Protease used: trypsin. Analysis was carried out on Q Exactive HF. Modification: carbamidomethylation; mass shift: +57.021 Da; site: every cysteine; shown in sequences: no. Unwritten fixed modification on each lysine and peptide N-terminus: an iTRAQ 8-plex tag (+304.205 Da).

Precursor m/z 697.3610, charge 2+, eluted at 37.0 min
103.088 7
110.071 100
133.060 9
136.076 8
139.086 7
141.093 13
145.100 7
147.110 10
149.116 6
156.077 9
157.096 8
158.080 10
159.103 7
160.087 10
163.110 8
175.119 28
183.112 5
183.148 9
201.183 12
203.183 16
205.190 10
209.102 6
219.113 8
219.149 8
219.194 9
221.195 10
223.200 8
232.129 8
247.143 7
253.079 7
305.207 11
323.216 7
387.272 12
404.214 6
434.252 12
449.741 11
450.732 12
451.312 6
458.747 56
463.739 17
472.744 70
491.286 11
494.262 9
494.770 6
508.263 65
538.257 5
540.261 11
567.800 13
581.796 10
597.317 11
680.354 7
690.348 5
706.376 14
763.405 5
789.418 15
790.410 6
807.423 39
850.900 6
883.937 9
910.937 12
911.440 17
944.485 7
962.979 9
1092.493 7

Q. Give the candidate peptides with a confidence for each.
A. WTNTHAFVN (very strong)

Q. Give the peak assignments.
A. 133.060 (y1+); 232.129 (y2+); 491.286 (b1+); 706.376 (b3+); 807.423 (b4+); 944.485 (b5+); 472.744 (b5++); 508.263 (b6++); 581.796 (b7++); 789.418 (b4-H2O+); 463.739 (b5-H2O++); 209.102 (int. HA); 219.113 (int. AF); 219.149 (int. FV-CO); 247.143 (int. FV); 110.071 (imm H)

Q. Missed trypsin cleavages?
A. Zero missed sites.

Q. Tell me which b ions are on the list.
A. b1, b3, b4, b5, b6 and b7.

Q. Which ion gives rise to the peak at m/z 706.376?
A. m/z 706.376 = b3+; the first 3 residues (WTN), charge 1+.